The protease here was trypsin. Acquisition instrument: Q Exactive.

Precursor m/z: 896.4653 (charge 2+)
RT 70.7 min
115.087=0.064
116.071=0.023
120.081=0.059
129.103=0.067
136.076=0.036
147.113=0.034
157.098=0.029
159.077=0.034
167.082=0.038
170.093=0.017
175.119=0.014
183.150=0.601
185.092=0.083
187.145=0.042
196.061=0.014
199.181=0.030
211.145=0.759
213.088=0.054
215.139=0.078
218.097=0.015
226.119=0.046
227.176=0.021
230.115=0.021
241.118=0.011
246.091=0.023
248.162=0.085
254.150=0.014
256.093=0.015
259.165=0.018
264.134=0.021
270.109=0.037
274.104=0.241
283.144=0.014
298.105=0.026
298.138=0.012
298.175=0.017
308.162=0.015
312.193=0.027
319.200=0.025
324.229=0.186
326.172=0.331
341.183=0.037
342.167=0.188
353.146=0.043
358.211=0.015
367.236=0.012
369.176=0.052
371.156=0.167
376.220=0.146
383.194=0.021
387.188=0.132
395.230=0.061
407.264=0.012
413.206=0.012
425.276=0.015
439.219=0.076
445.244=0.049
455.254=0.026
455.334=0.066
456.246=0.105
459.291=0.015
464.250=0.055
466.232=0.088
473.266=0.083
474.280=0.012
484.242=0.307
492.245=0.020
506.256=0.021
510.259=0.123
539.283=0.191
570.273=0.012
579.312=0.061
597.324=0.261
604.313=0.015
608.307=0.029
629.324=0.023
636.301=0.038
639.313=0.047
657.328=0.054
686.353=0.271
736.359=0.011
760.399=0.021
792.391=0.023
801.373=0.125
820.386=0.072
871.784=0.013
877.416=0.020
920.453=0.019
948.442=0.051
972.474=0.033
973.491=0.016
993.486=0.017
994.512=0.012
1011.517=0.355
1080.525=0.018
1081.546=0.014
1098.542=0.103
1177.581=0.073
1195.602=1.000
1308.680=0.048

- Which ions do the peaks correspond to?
  y1 = 147.113 | y2 = 248.162 | y3 = 319.200 | y4 = 376.220 | y5 = 539.283 | y6 = 686.353 | y7 = 801.373 | y9 = 1011.517 | y9++ = 506.256 | y10 = 1098.542 | y11 = 1195.602 | y12 = 1308.680 | b2 = 159.077 | b3 = 274.104 | b4 = 371.156 | b5 = 484.242 | b6 = 597.324 | y1-H2O = 129.103 | y4-H2O = 358.211 | y11-H2O = 1177.581 | b3-H2O = 256.093 | b4-H2O = 353.146 | b5-H2O = 466.232 | b6-H2O = 579.312 | a5 = 456.246 | int(PS-CO) = 157.098 | int(PS-H2O) = 167.082 | int(PL-CO) = 183.150 | int(PS) = 185.092 | int(LL-CO) = 199.181 | int(PL) = 211.145 | int(DP) = 213.088 | int(LL) = 227.176 | int(GAT) = 230.115 | int(GDP) = 270.109 | int(LPS) = 298.175 | int(PLL) = 324.229 | int(DPL) = 326.172 | int(GDPL) = 383.194 | int(LPSP) = 395.230 | int(SPLD) = 413.206 | int(PSPLD) = 510.259 | int(PLDFY) = 636.301 | int(PSPLDF) = 657.328 | F immonium = 120.081 | Y immonium = 136.076

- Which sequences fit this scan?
  #1 TGDPLLPSPLDFYGATK (0.99)

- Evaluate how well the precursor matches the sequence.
  theoretical_mz=896.4618; error=+3.9 ppm.